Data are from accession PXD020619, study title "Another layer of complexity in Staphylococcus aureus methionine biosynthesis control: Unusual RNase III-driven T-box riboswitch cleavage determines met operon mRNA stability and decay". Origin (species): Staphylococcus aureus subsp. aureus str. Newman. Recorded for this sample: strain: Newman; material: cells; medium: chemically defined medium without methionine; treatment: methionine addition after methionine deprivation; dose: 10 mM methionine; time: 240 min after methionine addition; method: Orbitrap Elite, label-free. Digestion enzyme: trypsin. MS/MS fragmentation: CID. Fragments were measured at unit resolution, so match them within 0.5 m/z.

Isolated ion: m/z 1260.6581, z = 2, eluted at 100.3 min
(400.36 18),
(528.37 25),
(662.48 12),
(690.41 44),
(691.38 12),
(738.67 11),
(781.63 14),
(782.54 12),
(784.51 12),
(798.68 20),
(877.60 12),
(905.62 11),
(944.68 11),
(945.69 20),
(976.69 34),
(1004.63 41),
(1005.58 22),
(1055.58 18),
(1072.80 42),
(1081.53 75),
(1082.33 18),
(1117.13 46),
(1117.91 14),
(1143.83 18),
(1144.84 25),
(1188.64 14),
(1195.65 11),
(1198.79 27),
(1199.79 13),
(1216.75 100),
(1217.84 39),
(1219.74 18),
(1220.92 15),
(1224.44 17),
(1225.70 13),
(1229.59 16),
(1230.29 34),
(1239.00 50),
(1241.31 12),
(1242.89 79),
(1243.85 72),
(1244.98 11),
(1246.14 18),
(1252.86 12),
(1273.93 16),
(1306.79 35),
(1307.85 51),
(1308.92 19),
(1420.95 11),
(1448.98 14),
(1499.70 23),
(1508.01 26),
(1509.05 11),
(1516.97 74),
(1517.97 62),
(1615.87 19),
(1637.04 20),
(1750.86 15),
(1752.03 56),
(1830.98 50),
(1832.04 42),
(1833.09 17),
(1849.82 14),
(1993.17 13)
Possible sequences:
1) [Carbamidomethyl]-RTFVEGSAVPSLFGIQQGASGQAR, long shot
2) RTFVE[Carbamidomethyl]GSAVPSLFGIQQGASGQAR, long shot
Neutral mass: 2519.302 Da
Marked peaks (best match):
662.48 a5
690.41 b5
691.38 b5 13C
877.60 a8
905.62 b8
976.69 a9
1004.63 b9
1005.58 b9 13C
1055.58 y11-NH3
1072.80 y11
1188.64 b11
1219.74 y12
1220.92 y12 13C
1448.98 b13
1516.97 y15
1517.97 y15 13C
1615.87 y16
1830.98 y19
1832.04 y19 13C